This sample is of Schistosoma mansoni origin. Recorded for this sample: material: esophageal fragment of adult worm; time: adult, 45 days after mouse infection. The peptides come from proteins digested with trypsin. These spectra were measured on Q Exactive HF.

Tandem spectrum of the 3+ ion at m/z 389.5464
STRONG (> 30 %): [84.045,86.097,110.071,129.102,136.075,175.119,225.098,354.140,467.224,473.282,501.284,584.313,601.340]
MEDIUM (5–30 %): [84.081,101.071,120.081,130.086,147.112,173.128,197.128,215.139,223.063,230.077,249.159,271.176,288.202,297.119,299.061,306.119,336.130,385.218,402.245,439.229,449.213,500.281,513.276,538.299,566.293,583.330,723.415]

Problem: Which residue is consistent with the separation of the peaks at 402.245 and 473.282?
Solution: For a gap of 71.037, the match is alanine (A), with residue mass 71.037.

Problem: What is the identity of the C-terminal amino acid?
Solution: Arginine, R.

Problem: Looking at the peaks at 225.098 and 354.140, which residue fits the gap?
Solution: Peak-to-peak difference 129.042; matches glutamate (E), residue mass 129.043.

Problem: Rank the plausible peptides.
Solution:
* HSELVQANLR | high, 99%

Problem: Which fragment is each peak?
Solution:
imm. E-18 84.05
imm. L/I 86.10
imm. Q 101.07
imm. H 110.07
y1 175.12
b2 225.10
y2-17 271.18
y2 288.20
b3-18 336.13
b3 354.14
y3-17 385.22
y3 402.25
a4 439.23
b4-18 449.21
b4 467.22
y4 473.28
a5 538.30
b5 566.29
y5-17 584.31
y5 601.34

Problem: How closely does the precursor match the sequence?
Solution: Theoretical m/z 389.5474; mass error -2.6 ppm.

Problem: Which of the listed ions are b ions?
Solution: b2, b3, b4 and b5.